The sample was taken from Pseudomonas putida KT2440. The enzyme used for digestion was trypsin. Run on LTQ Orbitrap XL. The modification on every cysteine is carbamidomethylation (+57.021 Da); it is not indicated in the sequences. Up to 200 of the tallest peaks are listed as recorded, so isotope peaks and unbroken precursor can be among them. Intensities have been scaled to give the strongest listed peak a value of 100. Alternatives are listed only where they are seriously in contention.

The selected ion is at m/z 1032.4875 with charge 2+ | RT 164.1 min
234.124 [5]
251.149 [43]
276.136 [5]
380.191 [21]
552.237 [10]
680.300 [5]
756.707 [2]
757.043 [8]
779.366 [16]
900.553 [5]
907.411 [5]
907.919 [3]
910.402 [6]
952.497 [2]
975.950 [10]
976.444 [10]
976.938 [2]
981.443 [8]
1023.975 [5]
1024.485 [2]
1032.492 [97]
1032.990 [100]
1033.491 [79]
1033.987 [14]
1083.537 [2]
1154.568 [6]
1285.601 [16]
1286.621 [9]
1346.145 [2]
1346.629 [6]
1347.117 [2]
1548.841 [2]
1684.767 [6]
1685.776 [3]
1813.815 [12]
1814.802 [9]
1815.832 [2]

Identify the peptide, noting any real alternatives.
LHEGDQVMAMFKENMGVK 99%

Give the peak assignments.
251.149: b2
380.191: b3
552.237: b5
680.300: b6
779.366: b7
907.411: y16++
907.919: y16++ 13C
910.402: b8
952.497: y8
975.950: y17++
976.444: y17++ 13C
976.938: y17++ 13C2
981.443: b9
1023.975: parent-NH3++
1024.485: parent-NH3++ 13C
1032.492: parent++
1032.990: parent++ 13C
1033.491: parent++ 13C2
1033.987: parent++ 13C3
1083.537: y9
1154.568: y10
1285.601: y11
1684.767: y15
1685.776: y15 13C
1813.815: y16